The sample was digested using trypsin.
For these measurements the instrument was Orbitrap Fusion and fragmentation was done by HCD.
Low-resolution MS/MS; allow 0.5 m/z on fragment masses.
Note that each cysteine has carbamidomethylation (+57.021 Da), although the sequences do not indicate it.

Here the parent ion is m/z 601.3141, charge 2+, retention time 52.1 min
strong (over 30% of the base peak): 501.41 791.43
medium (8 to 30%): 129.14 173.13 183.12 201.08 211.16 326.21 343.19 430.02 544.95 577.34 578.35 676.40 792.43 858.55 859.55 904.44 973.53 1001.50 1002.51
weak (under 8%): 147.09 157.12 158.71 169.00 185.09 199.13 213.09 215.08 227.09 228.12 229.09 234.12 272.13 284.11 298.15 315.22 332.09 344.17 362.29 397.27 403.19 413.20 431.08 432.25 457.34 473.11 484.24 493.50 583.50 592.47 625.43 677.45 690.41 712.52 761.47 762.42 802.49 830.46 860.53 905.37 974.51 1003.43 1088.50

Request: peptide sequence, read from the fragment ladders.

The uncharged mass of the precursor at m/z 601.3141 (2+) is 1200.614 Da.

Beginning at water plus a proton (19.018), read the y ions from the C-terminus:
y1 147.09: +128.07 = K/Q
y2 234.12: +87.03 = S
y3 362.29: +128.17 = K/Q
y5 676.40: +314.11 = possibly K/Q + W
y6 791.43: +115.03 = D
y7 904.44: +113.01 = L/I
y8 1001.50: +97.06 = P
y9 1088.50: +87.00 = S
From the final y ion to the full peptide (MH+): 113.12 = L/I

Here is the b series, read from the N-terminus and starting from a proton (1.007):
b2 201.08: +200.07 = possibly A + E, or L/I + S, or T + V
b3 298.15: +97.07 = P

Partial sequence: LSPLD[gap 314.11](K/Q)S(K/Q). Mass does not tell L from I, so L stands for either.

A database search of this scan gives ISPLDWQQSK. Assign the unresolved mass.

314.11 = WQ (calculated 314.138)
The whole peptide comes to 1200.614 Da, against 1200.614 measured.

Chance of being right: 0.99
Annotation:
m/z 129.14: y1-H2O+
m/z 147.09: y1+
m/z 173.13: a2+
m/z 183.12: b2-H2O+
m/z 201.08: b2+
m/z 234.12: y2+
m/z 298.15: b3+
m/z 362.29: y3+
m/z 501.41: y8++
m/z 544.95: y9++
m/z 592.47: p-H2O++
m/z 676.40: y5+
m/z 677.45: y5+ M+1
m/z 791.43: y6+
m/z 792.43: y6+ M+1
m/z 904.44: y7+
m/z 905.37: y7+ M+1
m/z 1001.50: y8+
m/z 1002.51: y8+ M+1
m/z 1088.50: y9+